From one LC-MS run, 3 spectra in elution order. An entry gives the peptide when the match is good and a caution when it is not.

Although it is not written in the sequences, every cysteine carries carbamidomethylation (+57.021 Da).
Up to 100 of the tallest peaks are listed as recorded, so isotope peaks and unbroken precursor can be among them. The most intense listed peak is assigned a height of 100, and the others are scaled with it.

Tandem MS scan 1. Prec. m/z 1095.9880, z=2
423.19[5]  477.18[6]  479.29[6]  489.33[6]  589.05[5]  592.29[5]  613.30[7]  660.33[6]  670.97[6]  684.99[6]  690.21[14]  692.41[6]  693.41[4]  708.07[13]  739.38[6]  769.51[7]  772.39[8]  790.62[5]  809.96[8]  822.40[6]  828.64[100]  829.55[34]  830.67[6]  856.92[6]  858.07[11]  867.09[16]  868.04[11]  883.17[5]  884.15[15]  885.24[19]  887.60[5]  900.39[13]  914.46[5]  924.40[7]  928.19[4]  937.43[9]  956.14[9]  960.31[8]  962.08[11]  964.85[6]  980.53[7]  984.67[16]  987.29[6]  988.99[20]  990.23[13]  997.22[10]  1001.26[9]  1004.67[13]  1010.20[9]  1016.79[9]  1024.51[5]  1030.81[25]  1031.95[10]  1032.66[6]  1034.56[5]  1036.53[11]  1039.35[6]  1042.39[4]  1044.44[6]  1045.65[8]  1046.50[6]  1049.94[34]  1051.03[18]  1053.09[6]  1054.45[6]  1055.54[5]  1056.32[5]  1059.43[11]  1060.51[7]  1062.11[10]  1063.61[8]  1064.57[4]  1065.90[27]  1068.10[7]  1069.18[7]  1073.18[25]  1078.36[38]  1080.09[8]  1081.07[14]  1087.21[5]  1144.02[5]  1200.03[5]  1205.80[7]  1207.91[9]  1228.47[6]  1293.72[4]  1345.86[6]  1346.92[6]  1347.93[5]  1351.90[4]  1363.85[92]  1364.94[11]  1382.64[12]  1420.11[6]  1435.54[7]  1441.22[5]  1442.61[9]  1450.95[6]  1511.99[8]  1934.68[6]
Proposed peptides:
- (fo)-AENNSEVGASGYGVPGPTWDR, probability 40%
Fragment assignments: 828.64 [y7], 984.67 [y9], 772.39 [b7], 900.39 [b9], 1044.44 [b11], 1207.91 [b12], 1363.85 [b14], 1442.61 [b15-18], 1087.21 [p-18(2+)], 1364.94 [b14+i]

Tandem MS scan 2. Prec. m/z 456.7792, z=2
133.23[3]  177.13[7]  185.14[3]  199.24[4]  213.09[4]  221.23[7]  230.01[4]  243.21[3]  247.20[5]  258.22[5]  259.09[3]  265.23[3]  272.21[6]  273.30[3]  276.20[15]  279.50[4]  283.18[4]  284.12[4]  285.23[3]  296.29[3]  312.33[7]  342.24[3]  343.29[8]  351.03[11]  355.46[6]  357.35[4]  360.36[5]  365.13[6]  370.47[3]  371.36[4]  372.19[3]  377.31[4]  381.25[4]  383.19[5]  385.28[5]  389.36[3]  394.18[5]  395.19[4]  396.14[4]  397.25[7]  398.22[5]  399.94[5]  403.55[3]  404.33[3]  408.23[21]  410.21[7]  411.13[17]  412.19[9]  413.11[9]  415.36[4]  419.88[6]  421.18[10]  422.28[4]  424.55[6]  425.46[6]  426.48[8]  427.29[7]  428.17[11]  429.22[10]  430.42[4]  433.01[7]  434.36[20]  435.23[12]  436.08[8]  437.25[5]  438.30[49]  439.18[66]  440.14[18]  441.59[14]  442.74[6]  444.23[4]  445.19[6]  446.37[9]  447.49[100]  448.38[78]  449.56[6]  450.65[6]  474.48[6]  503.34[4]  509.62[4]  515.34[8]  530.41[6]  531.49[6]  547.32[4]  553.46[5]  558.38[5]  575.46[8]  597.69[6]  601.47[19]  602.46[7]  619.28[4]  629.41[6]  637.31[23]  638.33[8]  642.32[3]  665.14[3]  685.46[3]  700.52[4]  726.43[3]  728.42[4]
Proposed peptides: not identified

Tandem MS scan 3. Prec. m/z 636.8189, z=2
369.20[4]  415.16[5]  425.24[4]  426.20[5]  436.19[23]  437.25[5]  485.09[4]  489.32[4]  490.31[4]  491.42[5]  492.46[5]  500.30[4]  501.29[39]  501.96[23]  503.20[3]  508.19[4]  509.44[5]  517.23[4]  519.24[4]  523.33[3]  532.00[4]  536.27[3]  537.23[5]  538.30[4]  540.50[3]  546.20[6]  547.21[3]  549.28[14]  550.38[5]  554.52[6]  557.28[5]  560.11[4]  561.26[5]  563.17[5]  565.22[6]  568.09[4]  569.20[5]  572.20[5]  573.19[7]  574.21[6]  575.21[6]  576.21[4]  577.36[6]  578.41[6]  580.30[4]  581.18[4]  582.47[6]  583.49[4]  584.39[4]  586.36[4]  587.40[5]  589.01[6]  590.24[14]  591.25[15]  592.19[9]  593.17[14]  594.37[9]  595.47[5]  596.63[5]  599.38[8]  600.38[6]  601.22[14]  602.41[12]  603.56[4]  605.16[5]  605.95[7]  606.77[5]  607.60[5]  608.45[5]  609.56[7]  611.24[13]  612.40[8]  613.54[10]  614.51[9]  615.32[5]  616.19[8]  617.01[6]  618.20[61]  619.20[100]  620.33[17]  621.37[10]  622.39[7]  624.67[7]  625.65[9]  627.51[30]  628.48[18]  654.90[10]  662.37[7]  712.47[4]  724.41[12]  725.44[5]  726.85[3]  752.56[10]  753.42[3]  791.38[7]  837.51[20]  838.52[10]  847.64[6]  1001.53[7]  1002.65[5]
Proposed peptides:
- (fo)-GWPLELLCEK, probability 85%
Elemental formula: C58H89N13O17S
Error: +1.0 ppm
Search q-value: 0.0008
Fragment assignments: 436.19 [y3], 549.28 [y4], 662.37 [y5], 791.38 [y6], 1001.53 [y8], 501.29 [y8(2+)], 369.20 [b3], 611.24 [b5], 724.41 [b6], 837.51 [b7], 627.51 [p-18(2+)], 437.25 [y3+i], 550.38 [y4+i], 725.44 [b6+i], 838.52 [b7+i], 1002.65 [y8+i]

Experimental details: Source species: Homo sapiens. The sample: strain: HEK293T; material: cells; genotype: transient expression of SFB-tagged CTCF; treatment: untreated; dose: 0 Gy; extract: SFB tandem affinity pull-down (streptavidin, S-protein), in-gel trypsin digest. The protein sample was treated with trypsin for digestion. Precursors were fragmented using CID; instrument: Orbitrap Fusion Lumos. Low-resolution MS/MS; allow 0.5 m/z on fragment masses.